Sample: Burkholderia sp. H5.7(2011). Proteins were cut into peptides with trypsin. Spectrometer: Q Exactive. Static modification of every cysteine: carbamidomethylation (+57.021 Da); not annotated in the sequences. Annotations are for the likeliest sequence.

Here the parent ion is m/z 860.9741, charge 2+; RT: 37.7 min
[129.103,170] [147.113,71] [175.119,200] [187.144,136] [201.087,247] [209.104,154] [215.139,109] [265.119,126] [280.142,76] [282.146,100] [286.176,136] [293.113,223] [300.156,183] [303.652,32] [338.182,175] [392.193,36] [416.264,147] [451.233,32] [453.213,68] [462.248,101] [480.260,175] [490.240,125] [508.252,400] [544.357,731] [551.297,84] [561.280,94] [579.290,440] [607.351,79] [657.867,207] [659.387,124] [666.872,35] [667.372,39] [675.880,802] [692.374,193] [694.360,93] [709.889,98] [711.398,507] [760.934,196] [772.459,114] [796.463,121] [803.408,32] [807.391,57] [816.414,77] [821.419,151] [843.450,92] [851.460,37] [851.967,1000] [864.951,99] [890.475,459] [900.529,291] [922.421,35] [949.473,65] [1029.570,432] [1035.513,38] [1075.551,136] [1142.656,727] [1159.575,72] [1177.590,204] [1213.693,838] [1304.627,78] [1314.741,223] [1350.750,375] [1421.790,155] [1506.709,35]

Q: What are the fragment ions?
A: [(851.967, "p-H2O^2"), (1213.693, "y11"), (675.880, "y12^2"), (544.357, "y5"), (1142.656, "y10"), (711.398, "y13^2"), (579.290, "b6"), (1029.570, "y9"), (508.252, "b5"), (1350.750, "y12"), (900.529, "y8"), (201.087, "b2"), (1177.590, "b11"), (175.119, "y1"), (760.934, "y14^2"), (692.374, "b7"), (300.156, "b3"), (480.260, "a5"), (1421.790, "y13"), (209.104, "int. AH"), (821.419, "b8"), (416.264, "y4"), (490.240, "b5-H2O"), (659.387, "y6"), (282.146, "b3-H2O"), (561.280, "b6-H2O"), (551.297, "a6"), (607.351, "y11^2"), (280.142, "int. AHA"), (1159.575, "b11-H2O"), (949.473, "b9"), (667.372, "y12-NH3^2"), (666.872, "y12-H2O^2"), (451.233, "int. HAIE"), (803.408, "b8-H2O")]

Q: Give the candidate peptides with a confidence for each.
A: EAVAHAIEQLDKGALR
ID confidence: almost certain

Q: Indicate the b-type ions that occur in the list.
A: b2, b3, b5, b6, b7, b8, b9 and b11.

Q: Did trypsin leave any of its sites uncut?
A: Count: 1. Location: after K12.

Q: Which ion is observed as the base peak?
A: m/z 851.967 is due to p-H2O^2, that is, the whole peptide after loss of water.

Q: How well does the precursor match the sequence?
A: The theoretical value, m/z 860.9707, yields a relative error of +4.0 ppm.